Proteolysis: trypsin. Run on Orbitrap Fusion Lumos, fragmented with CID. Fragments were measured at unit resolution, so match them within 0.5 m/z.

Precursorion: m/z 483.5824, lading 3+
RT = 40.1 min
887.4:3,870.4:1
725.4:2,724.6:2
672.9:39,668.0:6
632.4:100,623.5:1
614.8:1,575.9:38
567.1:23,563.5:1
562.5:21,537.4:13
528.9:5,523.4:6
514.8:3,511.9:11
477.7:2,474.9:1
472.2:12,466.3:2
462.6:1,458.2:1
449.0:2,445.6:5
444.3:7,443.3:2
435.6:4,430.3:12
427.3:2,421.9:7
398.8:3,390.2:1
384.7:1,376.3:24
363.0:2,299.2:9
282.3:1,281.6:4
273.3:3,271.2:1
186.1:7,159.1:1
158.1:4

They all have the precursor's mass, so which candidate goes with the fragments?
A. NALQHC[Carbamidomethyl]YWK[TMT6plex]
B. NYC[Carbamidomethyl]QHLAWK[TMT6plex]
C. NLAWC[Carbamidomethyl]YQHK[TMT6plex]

A, namely NALQHC[Carbamidomethyl]YWK[TMT6plex].

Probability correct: 99%
Labelled peaks: 158.1 a2; 186.1 b2; 299.2 b3; 376.3 y1; 427.3 b4; 443.3 y4++; 444.3 b7++; 445.6 y8+++; 477.7 precursor-H2O+++; 511.9 y5++; 537.4 b8++; 562.5 y2; 563.5 y2 isotope; 575.9 y6++; 632.4 y7++; 668.0 y8++; 887.4 b7